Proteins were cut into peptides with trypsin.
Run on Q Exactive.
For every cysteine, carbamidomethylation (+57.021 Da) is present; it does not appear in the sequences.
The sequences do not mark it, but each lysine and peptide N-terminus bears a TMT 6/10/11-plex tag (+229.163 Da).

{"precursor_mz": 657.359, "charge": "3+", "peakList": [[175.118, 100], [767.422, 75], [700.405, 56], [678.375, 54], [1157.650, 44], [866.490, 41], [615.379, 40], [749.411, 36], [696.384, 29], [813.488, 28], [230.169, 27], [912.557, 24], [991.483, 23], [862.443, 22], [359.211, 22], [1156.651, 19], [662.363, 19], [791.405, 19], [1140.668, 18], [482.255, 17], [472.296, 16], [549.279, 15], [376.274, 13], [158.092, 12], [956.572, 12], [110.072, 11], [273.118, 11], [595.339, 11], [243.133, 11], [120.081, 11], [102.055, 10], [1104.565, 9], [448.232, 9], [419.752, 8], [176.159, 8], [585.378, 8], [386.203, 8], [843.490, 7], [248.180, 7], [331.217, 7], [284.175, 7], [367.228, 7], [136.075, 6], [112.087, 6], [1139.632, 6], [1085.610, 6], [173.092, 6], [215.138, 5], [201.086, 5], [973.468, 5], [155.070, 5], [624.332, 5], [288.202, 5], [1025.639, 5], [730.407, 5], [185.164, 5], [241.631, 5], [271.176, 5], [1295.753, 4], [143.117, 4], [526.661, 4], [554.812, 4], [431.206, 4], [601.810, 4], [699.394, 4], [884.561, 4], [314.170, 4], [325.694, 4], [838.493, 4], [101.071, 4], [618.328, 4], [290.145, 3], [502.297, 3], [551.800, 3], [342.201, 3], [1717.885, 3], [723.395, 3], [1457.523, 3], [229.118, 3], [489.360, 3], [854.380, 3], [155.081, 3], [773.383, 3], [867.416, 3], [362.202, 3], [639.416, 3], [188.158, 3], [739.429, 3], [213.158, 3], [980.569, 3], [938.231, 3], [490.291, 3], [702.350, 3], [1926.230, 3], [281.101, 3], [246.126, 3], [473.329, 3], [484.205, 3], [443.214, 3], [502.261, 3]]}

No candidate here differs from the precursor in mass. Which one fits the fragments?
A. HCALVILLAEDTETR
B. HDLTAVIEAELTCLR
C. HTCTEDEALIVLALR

The answer is B, HDLTAVIEAELTCLR. Match counts for b and y ions: 2 for A, 18 for B and 3 for C.

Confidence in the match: 99%
Marked peaks: 175.12 -> y1 | 767.42 -> b5 | 678.38 -> b4-H2O | 866.49 -> b6 | 749.41 -> b5-H2O | 696.38 -> b4 | 230.17 -> cleaved tag | 991.48 -> y8 | 862.44 -> y7 | 662.36 -> y5 | 791.41 -> y6 | 482.26 -> b2 | 549.28 -> y4 | 158.09 -> y1-NH3 | 110.07 -> immonium H | 595.34 -> b3 | 243.13 -> internal IE | 102.06 -> immonium E | 1104.57 -> y9 | 448.23 -> y3 | 367.23 -> b1 | 112.09 -> immonium R-NH3 | 173.09 -> internal TA | 215.14 -> internal LT | 201.09 -> internal EA | 973.47 -> y8-H2O | 288.20 -> y2 | 185.16 -> internal VI-CO | 241.63 -> b2++ | 271.18 -> y2-NH3 | 554.81 -> b8++ | 431.21 -> y3-NH3 | 314.17 -> internal IEA | 838.49 -> a6 | 342.20 -> internal VIE | 229.12 -> internal DL | 155.08 -> internal TA-H2O | 739.43 -> a5 | 213.16 -> internal VI | 490.29 -> b7++ | 443.21 -> internal IEAE